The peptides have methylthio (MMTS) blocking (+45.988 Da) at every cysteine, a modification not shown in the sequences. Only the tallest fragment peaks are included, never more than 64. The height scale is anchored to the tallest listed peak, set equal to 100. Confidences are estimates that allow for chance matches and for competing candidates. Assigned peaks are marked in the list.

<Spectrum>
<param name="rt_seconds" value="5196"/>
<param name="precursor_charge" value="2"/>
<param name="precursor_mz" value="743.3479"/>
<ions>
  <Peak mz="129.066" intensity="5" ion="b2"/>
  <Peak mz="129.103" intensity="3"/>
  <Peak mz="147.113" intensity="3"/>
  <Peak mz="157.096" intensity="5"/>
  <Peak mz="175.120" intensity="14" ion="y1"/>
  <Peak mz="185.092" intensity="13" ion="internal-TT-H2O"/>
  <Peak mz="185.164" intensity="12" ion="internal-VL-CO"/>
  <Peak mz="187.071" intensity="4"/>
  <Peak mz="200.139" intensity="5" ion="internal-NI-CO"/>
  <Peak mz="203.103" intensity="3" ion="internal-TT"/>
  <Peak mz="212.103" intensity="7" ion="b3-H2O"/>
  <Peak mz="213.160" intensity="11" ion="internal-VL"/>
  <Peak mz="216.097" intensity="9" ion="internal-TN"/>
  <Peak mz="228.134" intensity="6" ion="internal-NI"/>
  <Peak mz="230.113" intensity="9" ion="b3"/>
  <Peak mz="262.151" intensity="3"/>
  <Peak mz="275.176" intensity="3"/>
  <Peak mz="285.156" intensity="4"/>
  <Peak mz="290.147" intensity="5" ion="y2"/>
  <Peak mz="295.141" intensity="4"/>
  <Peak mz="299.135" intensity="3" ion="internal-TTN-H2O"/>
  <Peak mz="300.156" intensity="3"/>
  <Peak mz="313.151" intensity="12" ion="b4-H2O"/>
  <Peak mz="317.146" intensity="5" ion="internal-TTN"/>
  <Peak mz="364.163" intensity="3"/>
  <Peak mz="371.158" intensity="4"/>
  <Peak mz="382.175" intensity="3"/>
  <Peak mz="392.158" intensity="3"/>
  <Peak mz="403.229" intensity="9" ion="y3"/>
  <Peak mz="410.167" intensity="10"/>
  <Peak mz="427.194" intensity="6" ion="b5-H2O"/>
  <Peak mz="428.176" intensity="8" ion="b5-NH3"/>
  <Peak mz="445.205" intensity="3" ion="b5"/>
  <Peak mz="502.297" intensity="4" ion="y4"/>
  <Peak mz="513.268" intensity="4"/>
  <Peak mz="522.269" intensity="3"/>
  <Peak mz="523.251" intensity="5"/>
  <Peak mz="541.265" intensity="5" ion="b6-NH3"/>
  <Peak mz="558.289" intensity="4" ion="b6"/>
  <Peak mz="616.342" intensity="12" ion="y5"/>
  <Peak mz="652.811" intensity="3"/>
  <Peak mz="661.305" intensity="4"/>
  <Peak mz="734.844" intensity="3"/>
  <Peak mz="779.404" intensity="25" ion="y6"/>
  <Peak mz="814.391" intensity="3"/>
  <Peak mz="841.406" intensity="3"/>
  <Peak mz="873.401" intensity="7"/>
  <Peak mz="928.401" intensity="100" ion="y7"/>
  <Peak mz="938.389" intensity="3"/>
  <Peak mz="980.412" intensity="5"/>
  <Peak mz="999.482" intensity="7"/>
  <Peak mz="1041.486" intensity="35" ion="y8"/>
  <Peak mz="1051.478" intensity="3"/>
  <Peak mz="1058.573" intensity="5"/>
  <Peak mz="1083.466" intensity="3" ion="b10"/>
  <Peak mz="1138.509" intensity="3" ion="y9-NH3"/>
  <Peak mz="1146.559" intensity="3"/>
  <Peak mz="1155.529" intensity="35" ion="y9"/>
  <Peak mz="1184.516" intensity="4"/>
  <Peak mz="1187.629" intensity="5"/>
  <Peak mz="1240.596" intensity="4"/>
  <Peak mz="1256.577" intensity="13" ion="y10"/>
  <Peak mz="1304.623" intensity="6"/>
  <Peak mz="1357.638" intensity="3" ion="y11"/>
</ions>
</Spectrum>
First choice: GATTNICYNVLDR
Est. probability: 99%
Lower-ranked matches: none close
Modifications: only the fixed ones | Chemical formula: C61H100N18O21S2 | Mass error: +4.1 ppm | Bonds covered: 11 of 12 | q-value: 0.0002 | Source protein: Propionate--CoA ligase (Acss2, A0A8I6GJ11) | Protein's organism: Rattus norvegicus | Measured neutral mass: 1484.681 Da

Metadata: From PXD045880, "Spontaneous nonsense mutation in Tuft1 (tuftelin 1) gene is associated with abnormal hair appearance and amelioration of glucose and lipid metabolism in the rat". Species sampled: Rattus norvegicus. Sample conditions: strain: BXH6 recombinant inbred; material: liver; genotype: Tuft1 nonsense mutant. Protease used: trypsin. Spectra were acquired by HCD fragmentation; the instrument was Orbitrap Exploris 480.